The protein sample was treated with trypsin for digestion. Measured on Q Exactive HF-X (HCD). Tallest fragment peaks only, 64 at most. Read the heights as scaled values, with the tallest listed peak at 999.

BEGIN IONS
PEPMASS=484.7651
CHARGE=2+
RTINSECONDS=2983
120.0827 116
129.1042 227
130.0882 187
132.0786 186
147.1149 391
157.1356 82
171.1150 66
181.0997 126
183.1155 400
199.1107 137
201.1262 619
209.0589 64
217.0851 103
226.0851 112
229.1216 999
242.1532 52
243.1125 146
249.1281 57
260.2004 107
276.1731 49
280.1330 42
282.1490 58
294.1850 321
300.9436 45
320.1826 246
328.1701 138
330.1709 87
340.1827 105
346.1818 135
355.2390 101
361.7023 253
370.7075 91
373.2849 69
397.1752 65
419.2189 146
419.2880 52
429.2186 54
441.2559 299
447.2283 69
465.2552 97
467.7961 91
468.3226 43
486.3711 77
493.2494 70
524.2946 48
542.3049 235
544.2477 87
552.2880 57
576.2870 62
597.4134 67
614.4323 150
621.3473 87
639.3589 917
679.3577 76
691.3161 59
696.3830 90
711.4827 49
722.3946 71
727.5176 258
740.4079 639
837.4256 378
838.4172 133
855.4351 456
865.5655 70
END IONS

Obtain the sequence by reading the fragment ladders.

The precursor is at m/z 484.7651, its charge is 2+, and its neutral mass is 967.516 Da.

y ions, from the C-terminus, starting at water plus a proton (19.018):
y1 147.1149: +128.0971 = K
y2 294.1850: +147.0701 = F
y3 441.2559: +147.0709 = F
y4 542.3049: +101.0490 = T
y5 639.3589: +97.0540 = P
y6 740.4079: +101.0490 = T
y7 855.4351: +115.0272 = D
Intact peptide (MH+) less the final y ion: 113.09 = L/I

The b-ion series, read from the N-terminus, with a start of 1.007 (one proton):
b2 229.1216: +228.1143 = a gap that may be D + L/I, or E + V (this step gives no order)
b3 330.1709: +101.0493 = T

The matching peptide is LDTPTFFK; 967.501 Da is its calculated mass. Telling L from I takes more than these masses.

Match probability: 99%
Explained peaks: imm(F) at 120.0827 | y1-H2O at 129.1042 | y1-NH3 at 130.0882 | y1 at 147.1149 | internal-TP-CO at 171.1150 | internal-TP-H2O at 181.0997 | internal-TP at 199.1107 | a2 at 201.1262 | internal-DT at 217.0851 | b2 at 229.1216 | internal-TF at 249.1281 | y2-H2O at 276.1731 | y2 at 294.1850 | y5++ at 320.1826 | internal-PTF-H2O at 328.1701 | b3 at 330.1709 | internal-PTF at 346.1818 | y6-H2O++ at 361.7023 | y6++ at 370.7075 | y7-H2O++ at 419.2189 | y3 at 441.2559 | internal-TPTF at 447.2283 | internal-PTFF at 493.2494 | y4-H2O at 524.2946 | y4 at 542.3049 | y5-H2O at 621.3473 | y5 at 639.3589 | y6-H2O at 722.3946 | y6 at 740.4079 | y7-H2O at 837.4256 | y7-NH3 at 838.4172 | y7 at 855.4351